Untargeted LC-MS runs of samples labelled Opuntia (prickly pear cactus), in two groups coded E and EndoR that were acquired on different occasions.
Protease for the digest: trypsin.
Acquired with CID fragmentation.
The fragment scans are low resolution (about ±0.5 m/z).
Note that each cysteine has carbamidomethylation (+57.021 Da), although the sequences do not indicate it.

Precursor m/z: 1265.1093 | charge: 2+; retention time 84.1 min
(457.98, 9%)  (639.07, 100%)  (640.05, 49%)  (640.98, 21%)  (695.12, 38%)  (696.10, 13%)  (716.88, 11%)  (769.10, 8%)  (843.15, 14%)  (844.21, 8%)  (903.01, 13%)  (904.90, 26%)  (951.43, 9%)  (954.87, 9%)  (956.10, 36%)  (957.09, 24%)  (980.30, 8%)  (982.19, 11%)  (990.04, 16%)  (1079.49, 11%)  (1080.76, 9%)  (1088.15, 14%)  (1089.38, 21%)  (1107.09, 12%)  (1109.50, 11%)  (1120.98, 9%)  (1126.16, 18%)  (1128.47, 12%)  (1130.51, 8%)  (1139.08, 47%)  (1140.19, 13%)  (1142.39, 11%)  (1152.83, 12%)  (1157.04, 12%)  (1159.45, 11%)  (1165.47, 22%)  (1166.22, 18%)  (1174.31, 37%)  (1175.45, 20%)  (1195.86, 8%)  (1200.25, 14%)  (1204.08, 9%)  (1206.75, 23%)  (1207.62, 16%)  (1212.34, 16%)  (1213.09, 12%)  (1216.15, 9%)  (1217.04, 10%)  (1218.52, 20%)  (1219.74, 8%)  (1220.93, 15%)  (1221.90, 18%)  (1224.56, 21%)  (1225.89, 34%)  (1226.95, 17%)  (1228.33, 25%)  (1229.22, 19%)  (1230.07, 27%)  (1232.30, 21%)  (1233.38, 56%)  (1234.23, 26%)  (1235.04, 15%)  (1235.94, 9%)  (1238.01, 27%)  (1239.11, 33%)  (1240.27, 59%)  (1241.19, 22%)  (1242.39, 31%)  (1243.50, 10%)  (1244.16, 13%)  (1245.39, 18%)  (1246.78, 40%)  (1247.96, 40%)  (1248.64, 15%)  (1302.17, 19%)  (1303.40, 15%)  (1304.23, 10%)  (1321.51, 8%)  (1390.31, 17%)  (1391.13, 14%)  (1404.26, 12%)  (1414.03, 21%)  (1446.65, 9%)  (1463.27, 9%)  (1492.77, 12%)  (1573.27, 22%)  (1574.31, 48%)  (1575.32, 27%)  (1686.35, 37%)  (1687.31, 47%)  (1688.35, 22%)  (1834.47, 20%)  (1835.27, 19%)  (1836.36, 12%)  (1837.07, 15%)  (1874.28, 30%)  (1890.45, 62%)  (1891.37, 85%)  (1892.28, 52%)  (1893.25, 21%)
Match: IEHTDVPLSFYTGILGM(ox)PGMTAY, uncertain, 55%
Measured neutral mass: 2528.204 Da
Labelled peaks: 639.07 y6; 640.05 y6 iso1; 1139.08 b21^2+ or b10; 695.12 b6; 1174.31 b22^2+; 956.10 y9; 957.09 y9 iso1; 1126.16 y11; 1390.31 y13; 1391.13 y13 iso1; 843.15 y8; 696.10 b6 iso1; 844.21 y8 iso1